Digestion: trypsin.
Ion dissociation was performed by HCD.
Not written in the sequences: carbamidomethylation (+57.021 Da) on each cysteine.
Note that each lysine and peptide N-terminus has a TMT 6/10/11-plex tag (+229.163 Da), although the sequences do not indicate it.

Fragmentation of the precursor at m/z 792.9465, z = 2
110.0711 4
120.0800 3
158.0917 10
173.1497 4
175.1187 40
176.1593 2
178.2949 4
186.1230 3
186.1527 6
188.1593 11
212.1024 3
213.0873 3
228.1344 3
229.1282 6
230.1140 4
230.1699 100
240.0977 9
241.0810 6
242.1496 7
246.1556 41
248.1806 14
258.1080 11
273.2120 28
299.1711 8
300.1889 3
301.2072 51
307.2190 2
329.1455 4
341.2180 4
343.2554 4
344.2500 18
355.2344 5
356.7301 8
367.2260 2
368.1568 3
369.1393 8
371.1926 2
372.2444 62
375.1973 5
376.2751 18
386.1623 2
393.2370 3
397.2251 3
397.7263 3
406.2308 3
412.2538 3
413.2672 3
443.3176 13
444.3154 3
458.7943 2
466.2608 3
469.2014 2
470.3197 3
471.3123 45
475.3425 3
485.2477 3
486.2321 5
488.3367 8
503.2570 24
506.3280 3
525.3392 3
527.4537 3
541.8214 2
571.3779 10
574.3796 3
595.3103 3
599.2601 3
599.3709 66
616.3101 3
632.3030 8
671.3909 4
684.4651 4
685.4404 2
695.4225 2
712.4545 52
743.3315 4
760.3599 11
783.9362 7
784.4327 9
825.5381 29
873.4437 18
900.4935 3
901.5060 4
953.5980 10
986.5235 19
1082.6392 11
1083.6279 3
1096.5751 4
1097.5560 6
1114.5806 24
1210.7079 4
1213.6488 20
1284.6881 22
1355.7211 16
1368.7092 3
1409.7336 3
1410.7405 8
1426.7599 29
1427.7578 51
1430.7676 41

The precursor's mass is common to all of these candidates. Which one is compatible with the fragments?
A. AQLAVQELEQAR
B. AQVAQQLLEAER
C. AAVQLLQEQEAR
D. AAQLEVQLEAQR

C (AAVQLLQEQEAR). Counting the matched b and y ions gives 8 for A, 7 for B, 20 for C and 7 for D.

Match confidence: 0.99
Fragment matches: {"y_1-NH3": 158.0917, "y_1": 175.1187, "VQ internal": 228.1344, "y_2-NH3": 229.1282, "QE-CO internal": 230.1140, "whole tag": 230.1699, "QE-H2O internal": 240.0977, "QL internal": 242.1496, "y_2": 246.1556, "QE internal": 258.1080, "a_1": 273.2120, "AVQ internal": 299.1711, "b_1": 301.2072, "QEA internal": 329.1455, "VQL internal": 341.2180, "a_2": 344.2500, "QLL internal": 355.2344, "LQE internal": 371.1926, "b_2": 372.2444, "y_3": 375.1973, "AVQL internal": 412.2538, "a_3": 443.3176, "b_3": 471.3123, "y_4-H2O": 485.2477, "y_4-NH3": 486.2321, "y_4": 503.2570, "a_4": 571.3779, "b_4": 599.3709, "y_5": 632.3030, "b_5-NH3": 695.4225, "b_5": 712.4545, "y_6-NH3": 743.3315, "y_6": 760.3599, "p-H2O^2": 783.9362, "p-NH3^2": 784.4327, "b_6": 825.5381, "y_7": 873.4437, "b_7": 953.5980, "y_8": 986.5235, "b_8": 1082.6392, "y_9-H2O": 1096.5751, "y_9-NH3": 1097.5560, "y_9": 1114.5806, "b_9": 1210.7079, "y_10": 1213.6488, "y_11": 1284.6881}